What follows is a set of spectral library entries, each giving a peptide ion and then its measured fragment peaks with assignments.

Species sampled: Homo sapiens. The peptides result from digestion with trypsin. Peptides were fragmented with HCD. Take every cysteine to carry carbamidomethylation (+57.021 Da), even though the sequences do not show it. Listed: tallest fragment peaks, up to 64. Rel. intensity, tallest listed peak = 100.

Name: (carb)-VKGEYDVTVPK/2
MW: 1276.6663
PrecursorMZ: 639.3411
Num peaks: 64
91.461 4
101.071 11
102.055 9 immonium E
104.053 8
110.071 18
120.081 24
127.087 66
129.102 71 y1-H2O
130.086 17 y1-NH3
136.076 55 immonium Y
147.113 37 y1
155.118 4
159.091 7
173.129 4 internal VT-CO
175.119 11
180.102 12
181.096 4
183.113 4 internal VT-H2O
187.071 4 internal GE
187.144 10
200.103 7
201.124 4 internal VT
207.113 37
211.107 9
226.155 34 y2-H2O
228.170 4
235.108 10
244.165 100 y2
254.150 34 b2-NH3
261.126 5
271.176 32 b2
278.154 10
292.127 6
311.170 4 b3-NH3
341.144 11
343.233 8 y3
444.281 12 y4
461.202 4
465.714 13
475.238 5
543.348 4 y5
568.300 4 y10++
589.807 8
591.271 4
603.295 8
617.834 9
647.265 10
658.374 4 y6
665.282 4
724.317 8
728.315 5
735.332 4 b6
746.338 16
747.332 5
750.369 16
759.361 7
764.347 8
804.392 4
821.434 12 y7
878.421 11
950.486 4 y8
1007.505 63 y9
1041.491 5
1042.490 8
Confidence in the match: very high